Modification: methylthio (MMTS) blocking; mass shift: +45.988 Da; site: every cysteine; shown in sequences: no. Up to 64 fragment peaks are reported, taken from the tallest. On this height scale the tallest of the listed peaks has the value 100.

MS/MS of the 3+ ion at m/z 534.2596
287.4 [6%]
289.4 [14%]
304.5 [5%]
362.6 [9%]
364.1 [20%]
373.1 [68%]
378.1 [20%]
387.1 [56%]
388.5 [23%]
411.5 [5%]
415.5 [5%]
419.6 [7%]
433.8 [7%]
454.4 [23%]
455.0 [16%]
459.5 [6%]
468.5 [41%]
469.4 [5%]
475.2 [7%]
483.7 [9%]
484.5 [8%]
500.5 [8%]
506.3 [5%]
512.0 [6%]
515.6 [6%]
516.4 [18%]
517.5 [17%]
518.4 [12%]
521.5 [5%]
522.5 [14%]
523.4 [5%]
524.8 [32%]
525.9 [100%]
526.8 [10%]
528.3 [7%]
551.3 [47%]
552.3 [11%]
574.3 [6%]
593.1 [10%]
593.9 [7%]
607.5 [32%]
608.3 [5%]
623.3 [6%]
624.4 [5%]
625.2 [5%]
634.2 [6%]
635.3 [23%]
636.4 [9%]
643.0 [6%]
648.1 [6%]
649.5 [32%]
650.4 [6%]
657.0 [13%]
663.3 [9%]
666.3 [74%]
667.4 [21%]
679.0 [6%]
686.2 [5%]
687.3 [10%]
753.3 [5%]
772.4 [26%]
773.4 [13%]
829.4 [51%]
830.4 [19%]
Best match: FRPFSHYDYVGGR
Estimated probability: 99%
Modifications: none | Elemental formula: C75H101N21O19 | Monoisotopic mass: 1599.7583 Da | Matched intensity: 60% | Bond coverage: 7 of 12 | From protein: Nuclear protein MDM1 (BEMITA_LOCUS89, A0AAI8Y5X9) | Residues: 137-149
What each peak is:
- b8^2+, 525.9
- y6, 666.3
- a3, 373.1
- b6^2+, 387.1
- y7, 829.4
- y5, 551.3
- b7^2+, 468.5
- y11^2+, 649.5
- b9^2+, 607.5
- b6, 772.4
- b5, 635.3
- y6 isotope, 667.4
- y7 isotope, 830.4
- b10^2+, 657.0
- b6 isotope, 773.4
- y5 isotope, 552.3
- y8^2+, 483.7
- b5 isotope, 636.4

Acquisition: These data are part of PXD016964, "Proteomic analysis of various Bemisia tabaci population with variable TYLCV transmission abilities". Sample origin: Bemisia tabaci. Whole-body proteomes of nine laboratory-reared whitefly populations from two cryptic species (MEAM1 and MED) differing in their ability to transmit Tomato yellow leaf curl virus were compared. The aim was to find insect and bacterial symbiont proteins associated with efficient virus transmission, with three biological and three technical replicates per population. Experimental condition: material: whole adult insects; medium: cotton seedlings. Digested with trypsin. Instrument used: LTQ Orbitrap Velos. Fragment masses are of low resolution, good to about 0.5 m/z.